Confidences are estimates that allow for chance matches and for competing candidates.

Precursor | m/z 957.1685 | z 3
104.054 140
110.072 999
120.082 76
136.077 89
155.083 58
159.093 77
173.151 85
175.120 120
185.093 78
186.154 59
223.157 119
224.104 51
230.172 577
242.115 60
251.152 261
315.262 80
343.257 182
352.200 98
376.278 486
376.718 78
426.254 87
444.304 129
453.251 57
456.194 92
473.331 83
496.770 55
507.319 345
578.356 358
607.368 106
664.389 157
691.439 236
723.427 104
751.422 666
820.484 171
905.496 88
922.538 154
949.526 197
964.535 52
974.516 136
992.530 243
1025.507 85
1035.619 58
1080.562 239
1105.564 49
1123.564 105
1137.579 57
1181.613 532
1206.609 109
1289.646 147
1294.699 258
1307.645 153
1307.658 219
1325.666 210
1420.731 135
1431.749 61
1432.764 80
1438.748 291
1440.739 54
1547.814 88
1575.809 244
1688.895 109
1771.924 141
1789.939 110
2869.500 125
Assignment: [TMT6plex]-LTYGSPGSMTTLHLTMEELAMK[TMT6plex] - firm
Modified residues: a TMT 6/10/11-plex tag on the N-terminus and a TMT 6/10/11-plex tag on K22; Precursor error: -0.2 ppm; Explained intensity: 86%; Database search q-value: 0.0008
Matched peaks:
104.054 → M immonium
110.072 → H immonium
136.077 → Y immonium
155.083 → PG internal
185.093 → SP internal
223.157 → LH-28 internal
224.104 → GSP-18 internal
230.172 → cleaved tag
242.115 → GSP internal
251.152 → LH internal
315.262 → a1
343.257 → b1
352.200 → TLH internal
376.278 → y1
444.304 → b2
507.319 → y2
578.356 → y3
607.368 → b3
664.389 → b4
691.439 → y4
723.427 → a5
751.422 → b5
820.484 → y5
905.496 → b7
949.526 → y6
964.535 → a8
974.516 → b8-18
992.530 → b8
1025.507 → b17^2
1080.562 → y7
1105.564 → b9-18
1123.564 → b9
1137.579 → b19-18^2
1181.613 → y8
1206.609 → b10-18
1294.699 → y9
1307.645 → b11-18
1325.666 → b11
1420.731 → b12-18
1431.749 → y10
1432.764 → y10 iso1
1438.748 → b12
1547.814 → a13
1575.809 → b13
1688.895 → b14
1771.924 → b15-18
1789.939 → b15
2869.500 → p

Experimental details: The sample comes from Cupriavidus necator H16. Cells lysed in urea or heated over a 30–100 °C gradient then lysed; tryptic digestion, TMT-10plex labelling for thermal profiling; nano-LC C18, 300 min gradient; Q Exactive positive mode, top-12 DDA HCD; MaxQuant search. Proteins were cut into peptides with trypsin. The mass spectrometer used for acquisition was Q Exactive. The software merged each recognised isotope cluster into one peak at charge 1.